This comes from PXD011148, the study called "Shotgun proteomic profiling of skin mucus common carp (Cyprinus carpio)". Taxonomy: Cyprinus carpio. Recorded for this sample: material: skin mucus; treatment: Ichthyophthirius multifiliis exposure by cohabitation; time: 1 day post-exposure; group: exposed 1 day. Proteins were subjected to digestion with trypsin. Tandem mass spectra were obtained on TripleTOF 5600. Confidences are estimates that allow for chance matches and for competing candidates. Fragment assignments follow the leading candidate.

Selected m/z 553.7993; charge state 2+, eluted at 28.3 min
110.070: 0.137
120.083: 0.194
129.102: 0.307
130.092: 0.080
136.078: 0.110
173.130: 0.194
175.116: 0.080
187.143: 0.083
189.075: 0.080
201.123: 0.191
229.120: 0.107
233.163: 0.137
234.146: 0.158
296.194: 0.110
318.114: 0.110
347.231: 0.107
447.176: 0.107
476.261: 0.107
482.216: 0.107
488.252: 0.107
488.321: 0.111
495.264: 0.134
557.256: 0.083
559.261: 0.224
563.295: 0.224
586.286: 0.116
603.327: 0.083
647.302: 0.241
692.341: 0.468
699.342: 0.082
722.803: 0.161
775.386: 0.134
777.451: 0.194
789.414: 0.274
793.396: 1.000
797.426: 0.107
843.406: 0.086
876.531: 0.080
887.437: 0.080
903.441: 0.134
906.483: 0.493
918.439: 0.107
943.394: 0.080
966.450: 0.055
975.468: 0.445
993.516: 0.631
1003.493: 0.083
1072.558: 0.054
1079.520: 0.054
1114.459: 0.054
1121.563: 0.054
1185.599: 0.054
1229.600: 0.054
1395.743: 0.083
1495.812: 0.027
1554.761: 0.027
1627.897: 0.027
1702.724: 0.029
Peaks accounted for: 234.146 = y2+ +SK, 347.231 = y3+ +I, 563.295 = y5+ +SE, 692.341 = y6+ +E, 793.396 = y7+ +T, 906.483 = y8+ +L, 993.516 = y9+ +S, 201.123 = b2+ +LS, 129.102 = y1-H2O+, 775.386 = y7-H2O+, 488.252 = y9-H2O++, 296.194 = b3-H2O+, 173.130 = a2+, 447.176 = int. TESE
Candidate: LSLTESEISK, 99%
Modifications: none
Formula: C47H83N11O19
Calculated mass: 1105.5867 Da
Precursor mass error: -2.4 ppm
Matched intensity: 47%
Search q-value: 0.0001
Order not shown by the fragments: S6-E7, S9-K10